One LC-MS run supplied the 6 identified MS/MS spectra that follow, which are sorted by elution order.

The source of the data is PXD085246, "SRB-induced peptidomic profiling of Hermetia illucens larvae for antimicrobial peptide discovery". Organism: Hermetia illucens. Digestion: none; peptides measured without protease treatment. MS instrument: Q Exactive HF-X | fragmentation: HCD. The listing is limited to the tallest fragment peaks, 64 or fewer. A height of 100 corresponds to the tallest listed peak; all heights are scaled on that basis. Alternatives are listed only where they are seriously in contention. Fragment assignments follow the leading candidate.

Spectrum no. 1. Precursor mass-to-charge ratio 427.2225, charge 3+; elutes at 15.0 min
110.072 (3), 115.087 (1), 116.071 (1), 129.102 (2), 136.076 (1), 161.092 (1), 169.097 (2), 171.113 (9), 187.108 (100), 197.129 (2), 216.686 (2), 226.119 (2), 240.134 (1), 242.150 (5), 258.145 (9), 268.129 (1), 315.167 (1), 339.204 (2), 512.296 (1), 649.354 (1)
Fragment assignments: immonium H = 110.07; immonium Y = 136.08; b2 = 226.12; y4 = 512.30; y5 = 649.35
Best match: PQYEIHSRHL (90%)
Cleavages seen: 3 of 9 | Source protein: Pupal cuticle protein Edg-78E (HERILL_LOCUS13167, A0A7R8V2Y6) | Residues: 165-174 | Neutral mass: 1278.646 Da

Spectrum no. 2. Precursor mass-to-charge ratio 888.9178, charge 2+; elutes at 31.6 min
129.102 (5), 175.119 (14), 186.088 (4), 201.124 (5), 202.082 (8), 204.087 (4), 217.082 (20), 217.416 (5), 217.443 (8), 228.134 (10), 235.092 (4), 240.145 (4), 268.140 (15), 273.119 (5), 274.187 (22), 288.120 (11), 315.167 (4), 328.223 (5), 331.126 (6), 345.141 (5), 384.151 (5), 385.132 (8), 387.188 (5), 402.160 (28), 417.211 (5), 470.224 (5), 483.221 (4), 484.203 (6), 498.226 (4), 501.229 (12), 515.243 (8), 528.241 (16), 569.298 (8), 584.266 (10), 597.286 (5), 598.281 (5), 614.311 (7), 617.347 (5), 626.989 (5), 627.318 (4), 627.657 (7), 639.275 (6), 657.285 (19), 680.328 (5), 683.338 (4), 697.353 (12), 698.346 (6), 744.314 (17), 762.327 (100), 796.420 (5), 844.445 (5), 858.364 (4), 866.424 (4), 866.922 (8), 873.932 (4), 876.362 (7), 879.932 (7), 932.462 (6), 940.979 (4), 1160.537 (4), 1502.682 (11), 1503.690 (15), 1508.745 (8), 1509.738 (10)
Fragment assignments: GQ internal = 186.09; VT internal = 201.12; NS internal = 202.08; y2-18 = 217.08; b2 = 228.13; y2 = 235.09; SGQ internal = 273.12; SEA internal = 288.12; b3 = 315.17; NSE internal = 331.13; y3-18 = 345.14; SEAV internal = 387.19; y4-18 = 402.16; b5-17 = 498.23; b5 = 515.24; PGTSGQ internal = 528.24; b6-17 = 597.29; b6 = 614.31; b7-18 = 697.35; y8-18 = 744.31; y8 = 762.33; b8-18 = 796.42; y9-18 = 858.36; y9 = 876.36
Best match: INSEAVTVSNPGTSGQES (90%)
Cleavages seen: 7 of 17 | Source protein: Uncharacterized protein (HERILL_LOCUS3987, A0A7R8YPZ6) | Residues: 331-348 | Neutral mass: 1775.821 Da

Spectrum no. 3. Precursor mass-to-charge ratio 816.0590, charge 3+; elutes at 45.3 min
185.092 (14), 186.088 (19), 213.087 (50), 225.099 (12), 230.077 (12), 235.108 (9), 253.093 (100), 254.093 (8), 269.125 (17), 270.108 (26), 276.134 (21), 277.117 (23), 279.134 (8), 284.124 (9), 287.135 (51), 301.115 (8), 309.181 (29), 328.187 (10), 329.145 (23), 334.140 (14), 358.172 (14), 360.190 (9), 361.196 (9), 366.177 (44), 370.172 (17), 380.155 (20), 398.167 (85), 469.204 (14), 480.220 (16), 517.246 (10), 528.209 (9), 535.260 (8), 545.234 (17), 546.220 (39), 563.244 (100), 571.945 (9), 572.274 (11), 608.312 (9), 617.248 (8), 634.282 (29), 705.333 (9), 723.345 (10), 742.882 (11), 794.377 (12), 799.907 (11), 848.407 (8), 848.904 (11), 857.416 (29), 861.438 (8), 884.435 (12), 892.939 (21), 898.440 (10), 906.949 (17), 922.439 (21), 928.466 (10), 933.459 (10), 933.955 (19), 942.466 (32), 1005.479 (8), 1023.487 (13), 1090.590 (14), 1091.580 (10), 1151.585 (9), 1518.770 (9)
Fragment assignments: PD-28 internal = 185.09; GQ internal = 186.09; PD internal = 213.09; a2 = 225.10; ND internal = 230.08; SF internal = 235.11; b2 = 253.09; PDG internal = 270.11; y2-18 = 276.13; y2-17 = 277.12; APD internal = 284.12; DGQ internal = 301.12; VND internal = 329.15; y3-17 = 334.14; NKD internal = 358.17; b3 = 366.18; PDGQ internal = 398.17; b4 = 480.22; y5-18 = 545.23; y5-17 = 546.22; y5 = 563.24; b5 = 608.31; y6-17 = 617.25; y6 = 634.28; b6-18 = 705.33; b6 = 723.35; b13(2+) = 742.88; b7 = 794.38; b14(2+) = 799.91; b15-18(2+) = 848.41; b15-17(2+) = 848.90; b15(2+) = 857.42; b16-17(2+) = 898.44; b16(2+) = 906.95; b8 = 922.44; b17-18(2+) = 933.46; b17-17(2+) = 933.96; b17(2+) = 942.47; b9-18 = 1005.48; b9 = 1023.49; b10 = 1151.59
Best match: DHINKDAQTKSFVNDVAPDGQF (99%)
Cleavages seen: 14 of 21 | Source protein: Uncharacterized protein (HERILL_LOCUS5471, A0A7R8UKB6) | Residues: 17-38 | Neutral mass: 2445.155 Da

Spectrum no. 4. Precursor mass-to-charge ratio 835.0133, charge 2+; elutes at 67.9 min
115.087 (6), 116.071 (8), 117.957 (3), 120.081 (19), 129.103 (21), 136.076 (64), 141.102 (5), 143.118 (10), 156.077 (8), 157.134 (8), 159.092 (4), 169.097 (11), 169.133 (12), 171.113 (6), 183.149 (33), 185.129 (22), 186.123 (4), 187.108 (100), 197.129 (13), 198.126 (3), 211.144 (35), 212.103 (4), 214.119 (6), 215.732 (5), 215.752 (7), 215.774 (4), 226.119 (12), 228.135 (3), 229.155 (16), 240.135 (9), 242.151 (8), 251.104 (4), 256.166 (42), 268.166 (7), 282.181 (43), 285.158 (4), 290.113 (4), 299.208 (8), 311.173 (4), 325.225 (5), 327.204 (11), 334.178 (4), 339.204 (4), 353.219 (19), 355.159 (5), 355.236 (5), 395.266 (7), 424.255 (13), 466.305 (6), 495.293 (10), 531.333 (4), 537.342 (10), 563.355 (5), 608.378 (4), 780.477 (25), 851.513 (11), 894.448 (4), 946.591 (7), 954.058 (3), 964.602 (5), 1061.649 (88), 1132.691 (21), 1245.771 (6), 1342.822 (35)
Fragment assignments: y1 = 116.07; VA-28 internal = 143.12; a2 = 157.13; y2-18 = 169.10; PV-28 internal = 169.13; VA internal = 171.11; PI-28 internal = 183.15; b2 = 185.13; y2 = 187.11; PV internal = 197.13; PI internal = 211.14; AAA internal = 214.12; y3-18 = 240.14; VAA internal = 242.15; b3 = 256.17; APV internal = 268.17; API internal = 282.18; a4 = 299.21; AAAP internal = 311.17; b4 = 327.20; y4-18 = 339.20; AAPI internal = 353.22; IAPI internal = 395.27; b5 = 424.26; y11(2+) = 531.33; b6 = 537.34; PIAPIA internal = 563.36; b7 = 608.38; y8 = 780.48; y9 = 851.51; y10 = 964.60; y11 = 1061.65; y12 = 1132.69; y13 = 1245.77; y14 = 1342.82
Best match: IAAAPIAPIAPVARVAAP (99%)
Cleavages seen: 11 of 17 | Source protein: Uncharacterized protein (HERILL_LOCUS13490, A0A7R8Z003) | Residues: 60-77 | Neutral mass: 1668.012 Da

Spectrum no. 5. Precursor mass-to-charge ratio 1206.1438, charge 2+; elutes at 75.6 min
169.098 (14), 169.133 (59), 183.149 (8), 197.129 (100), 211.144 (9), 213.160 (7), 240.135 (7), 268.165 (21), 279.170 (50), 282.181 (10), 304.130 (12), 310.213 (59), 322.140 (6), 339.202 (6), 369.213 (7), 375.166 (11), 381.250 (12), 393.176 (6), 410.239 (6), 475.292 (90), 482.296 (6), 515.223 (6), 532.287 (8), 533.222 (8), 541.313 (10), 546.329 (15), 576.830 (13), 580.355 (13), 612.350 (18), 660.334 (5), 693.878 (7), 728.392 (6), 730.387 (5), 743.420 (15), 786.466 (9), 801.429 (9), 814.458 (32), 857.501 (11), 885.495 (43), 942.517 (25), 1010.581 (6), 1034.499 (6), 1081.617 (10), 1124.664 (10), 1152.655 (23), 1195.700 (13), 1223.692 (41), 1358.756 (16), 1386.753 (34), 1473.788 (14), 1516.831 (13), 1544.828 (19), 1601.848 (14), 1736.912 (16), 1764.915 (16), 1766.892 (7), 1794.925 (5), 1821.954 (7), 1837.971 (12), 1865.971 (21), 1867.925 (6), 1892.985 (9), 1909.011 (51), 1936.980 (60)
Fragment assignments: AP internal = 169.10; PV-28 internal = 169.13; PL-28 internal = 183.15; PV internal = 197.13; PL internal = 211.14; VL internal = 213.16; b3 = 240.14; GPL internal = 268.17; y2 = 279.17; APL internal = 282.18; AYS-18 internal = 304.13; PVL internal = 310.21; AYS internal = 322.14; AGPL internal = 339.20; TAPV internal = 369.21; APVL internal = 381.25; AYSA internal = 393.18; y4 = 475.29; y5 = 546.33; b12(2+) = 576.83; b6 = 580.36; b13(2+) = 612.35; b14(2+) = 693.88; b15-18(2+) = 728.39; b7 = 743.42; a8 = 786.47; b17(2+) = 801.43; b8 = 814.46; a9 = 857.50; b9 = 885.50; b10 = 942.52; a12 = 1124.66; b12 = 1152.66; a13 = 1195.70; b13 = 1223.69; a14 = 1358.76; b14 = 1386.75; b15 = 1473.79; a16 = 1516.83; b16 = 1544.83; b17 = 1601.85; a18 = 1736.91; b18 = 1764.92; a19 = 1837.97; b19 = 1865.97; a20 = 1909.01; b20 = 1936.98
Best match: AAPLARYAAGPLAYSAGYTAPVLF (99%)
Cleavages seen: 16 of 23 | Source protein: Uncharacterized protein (HERILL_LOCUS13490, A0A7R8Z003) | Residues: 131-154 | Neutral mass: 2410.273 Da

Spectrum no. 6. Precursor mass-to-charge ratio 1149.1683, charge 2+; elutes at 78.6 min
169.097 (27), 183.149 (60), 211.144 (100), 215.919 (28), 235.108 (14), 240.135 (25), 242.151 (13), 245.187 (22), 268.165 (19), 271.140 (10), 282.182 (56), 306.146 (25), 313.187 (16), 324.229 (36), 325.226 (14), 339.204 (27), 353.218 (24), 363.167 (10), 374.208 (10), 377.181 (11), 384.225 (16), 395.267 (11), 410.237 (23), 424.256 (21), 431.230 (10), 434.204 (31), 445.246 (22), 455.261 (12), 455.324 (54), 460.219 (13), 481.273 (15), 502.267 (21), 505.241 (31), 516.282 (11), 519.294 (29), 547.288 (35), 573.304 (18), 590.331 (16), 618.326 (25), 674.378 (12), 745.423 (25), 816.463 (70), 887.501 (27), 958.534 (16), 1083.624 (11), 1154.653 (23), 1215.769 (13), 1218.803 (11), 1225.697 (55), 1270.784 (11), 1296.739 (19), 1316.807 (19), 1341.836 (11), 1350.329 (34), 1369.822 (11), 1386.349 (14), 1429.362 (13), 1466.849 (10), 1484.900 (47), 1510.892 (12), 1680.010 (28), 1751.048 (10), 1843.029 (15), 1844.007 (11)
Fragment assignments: b2 = 235.11; APA internal = 240.14; AGI internal = 242.15; y2 = 245.19; PAV internal = 268.17; IAP internal = 282.18; b3 = 306.15; AAGI internal = 313.19; PLL internal = 324.23; GIAP internal = 339.20; IAPA internal = 353.22; YAAG internal = 363.17; b4 = 377.18; APLL internal = 395.27; b5 = 434.20; y4 = 455.32; a6 = 519.29; b6 = 547.29; a7 = 590.33; b7 = 618.33; b23(2+) = 1083.62; y12 = 1270.78; y17 = 1680.01; y18 = 1751.05; b20 = 1843.03
Best match: AYAAGIAPAVAAPLKYTAAAPLLL (90%)
Cleavages seen: 10 of 23 | Source protein: Uncharacterized protein (HERILL_LOCUS5708, A0A7R8UKU6) | Residues: 88-111 | Neutral mass: 2296.322 Da